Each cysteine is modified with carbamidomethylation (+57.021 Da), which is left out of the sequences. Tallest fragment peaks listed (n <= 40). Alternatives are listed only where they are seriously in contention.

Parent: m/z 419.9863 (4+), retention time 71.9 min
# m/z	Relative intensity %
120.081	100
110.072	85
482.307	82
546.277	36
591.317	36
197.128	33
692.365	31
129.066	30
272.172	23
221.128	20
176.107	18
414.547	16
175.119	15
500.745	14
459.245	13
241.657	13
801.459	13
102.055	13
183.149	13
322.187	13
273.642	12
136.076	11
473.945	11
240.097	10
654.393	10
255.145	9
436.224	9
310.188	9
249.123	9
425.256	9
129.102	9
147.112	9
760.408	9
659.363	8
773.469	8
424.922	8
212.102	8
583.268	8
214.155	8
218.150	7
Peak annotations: 175.119 y1 +R | 272.172 y2 +P | 482.307 y4 +PI | 241.657 y4^2+ | 310.188 y5^2+ +H | 424.922 y11^3+ | 473.945 y12^3+ +F | 255.145 y2-NH3 | 240.097 b2-H2O | 102.055 a1 | 110.072 imm. H | 120.081 imm. F | 425.256 y11^3+ isotope
Likeliest peptide: EQFSRPISLHPIPR (90%)
Molecular formula: C76H121N23O20
Error: +0.2 ppm
Share of listed intensity explained: 49%
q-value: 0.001
Protein match: Receptor tyrosine-protein kinase erbB-3 (Erbb3, Q61526)
Species: Mus musculus
Measured neutral mass: 1675.916 Da
Order not shown by the fragments: E1-Q2, S4-L9, P11-I12
Probably mixed in: QIEETLSHFR (3+, m/z 420.55): 322.187 y2 | 459.245 y3 | 546.277 y4 | 659.363 y5 | 760.408 y6

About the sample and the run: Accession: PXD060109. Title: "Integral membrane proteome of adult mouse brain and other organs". Source organism: Mus musculus. Sample conditions: genotype: wild type; material: intestine; extract: integral membrane fraction (carbonate-extracted); time: adult. Enzyme used for proteolysis: trypsin.